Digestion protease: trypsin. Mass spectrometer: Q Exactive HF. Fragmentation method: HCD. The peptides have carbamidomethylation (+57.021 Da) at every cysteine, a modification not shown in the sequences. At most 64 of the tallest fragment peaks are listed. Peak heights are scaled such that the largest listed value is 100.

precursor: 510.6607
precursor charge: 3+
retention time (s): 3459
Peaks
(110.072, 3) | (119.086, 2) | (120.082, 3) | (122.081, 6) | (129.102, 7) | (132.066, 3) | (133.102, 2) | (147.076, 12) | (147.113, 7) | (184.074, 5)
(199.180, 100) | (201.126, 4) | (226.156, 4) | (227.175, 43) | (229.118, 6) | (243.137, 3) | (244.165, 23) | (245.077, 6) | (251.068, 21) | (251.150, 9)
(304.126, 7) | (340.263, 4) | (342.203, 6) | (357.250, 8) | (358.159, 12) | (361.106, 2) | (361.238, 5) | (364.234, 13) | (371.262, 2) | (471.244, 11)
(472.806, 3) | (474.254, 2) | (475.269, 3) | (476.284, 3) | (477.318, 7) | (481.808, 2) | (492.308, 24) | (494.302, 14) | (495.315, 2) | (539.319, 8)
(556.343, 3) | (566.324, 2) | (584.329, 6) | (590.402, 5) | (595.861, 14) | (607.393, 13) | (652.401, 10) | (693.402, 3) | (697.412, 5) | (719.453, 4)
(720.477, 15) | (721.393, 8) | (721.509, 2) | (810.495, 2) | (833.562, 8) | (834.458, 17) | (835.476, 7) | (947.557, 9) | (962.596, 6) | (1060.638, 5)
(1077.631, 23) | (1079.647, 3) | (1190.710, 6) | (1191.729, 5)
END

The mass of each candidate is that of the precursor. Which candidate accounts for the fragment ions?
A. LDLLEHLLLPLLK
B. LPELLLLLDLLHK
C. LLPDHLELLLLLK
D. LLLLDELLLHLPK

LLLLDELLLHLPK, choice D. The number of matched b and y ions is 8 for A, 1 for B, 3 for C and 17 for D.

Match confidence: 99%
Peak annotations: 147.11 = y(1); 244.17 = y(2); 357.25 = y(3); 607.39 = y(5); 720.48 = y(6); 833.56 = y(7); 962.60 = y(8); 481.81 = y(8)^2; 1077.63 = y(9); 539.32 = y(9)^2; 1190.71 = y(10); 595.86 = y(10)^2; 652.40 = y(11)^2; 227.18 = b(2); 340.26 = b(3); 697.41 = b(6); 810.50 = b(7); 129.10 = y(1)-H2O; 226.16 = y(2)-H2O; 199.18 = a(2); 229.12 = int LD; 245.08 = int DE; 251.15 = int LH; 342.20 = int LLD; 358.16 = int LDE; 364.23 = int LLH; 471.24 = int LLDE; 477.32 = int LLLH; 110.07 = imm(H)